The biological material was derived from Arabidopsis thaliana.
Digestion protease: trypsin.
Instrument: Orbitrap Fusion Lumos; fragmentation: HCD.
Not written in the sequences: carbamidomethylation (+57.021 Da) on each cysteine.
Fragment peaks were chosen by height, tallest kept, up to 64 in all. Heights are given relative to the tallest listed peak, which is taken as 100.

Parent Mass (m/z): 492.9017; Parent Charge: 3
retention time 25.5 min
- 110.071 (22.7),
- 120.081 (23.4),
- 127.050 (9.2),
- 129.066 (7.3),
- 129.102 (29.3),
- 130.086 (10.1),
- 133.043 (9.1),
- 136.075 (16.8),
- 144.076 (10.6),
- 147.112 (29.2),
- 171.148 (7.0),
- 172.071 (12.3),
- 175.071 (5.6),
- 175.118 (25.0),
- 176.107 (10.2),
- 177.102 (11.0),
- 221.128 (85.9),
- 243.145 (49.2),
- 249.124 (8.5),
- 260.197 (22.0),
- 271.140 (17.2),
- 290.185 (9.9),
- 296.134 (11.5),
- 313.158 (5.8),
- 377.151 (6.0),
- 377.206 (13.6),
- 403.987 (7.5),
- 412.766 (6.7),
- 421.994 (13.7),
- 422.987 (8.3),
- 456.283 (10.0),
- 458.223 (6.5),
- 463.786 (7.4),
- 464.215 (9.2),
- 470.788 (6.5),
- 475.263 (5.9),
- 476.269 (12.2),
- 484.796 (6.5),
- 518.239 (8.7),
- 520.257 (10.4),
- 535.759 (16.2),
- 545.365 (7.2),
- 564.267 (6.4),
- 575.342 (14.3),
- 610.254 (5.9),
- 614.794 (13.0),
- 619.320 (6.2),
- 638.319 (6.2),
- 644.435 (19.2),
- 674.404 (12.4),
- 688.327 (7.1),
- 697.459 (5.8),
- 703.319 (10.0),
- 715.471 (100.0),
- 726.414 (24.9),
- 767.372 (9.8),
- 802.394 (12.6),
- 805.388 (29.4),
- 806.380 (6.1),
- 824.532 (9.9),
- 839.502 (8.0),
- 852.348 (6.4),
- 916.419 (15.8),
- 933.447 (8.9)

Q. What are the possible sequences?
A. TFTGHQGEVNCVK
Probability correct: 0.99

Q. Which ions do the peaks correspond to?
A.
m/z 110.071: imm. H
m/z 120.081: imm. F
m/z 129.102: y1-H2O+
m/z 130.086: y1-NH3+
m/z 133.043: imm. C(cam)
m/z 147.112: y1+
m/z 221.128: a2+
m/z 249.124: b2+
m/z 296.134: int(TGH)
m/z 458.223: y8-H2O++
m/z 520.257: y4+
m/z 535.759: y9++
m/z 564.267: y10++
m/z 614.794: y11++
m/z 619.320: y5+
m/z 688.327: y12++
m/z 805.388: y7+
m/z 916.419: y8-NH3+
m/z 933.447: y8+

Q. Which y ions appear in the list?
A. y1, y4, y5, y7, y8, y9, y10, y11 and y12.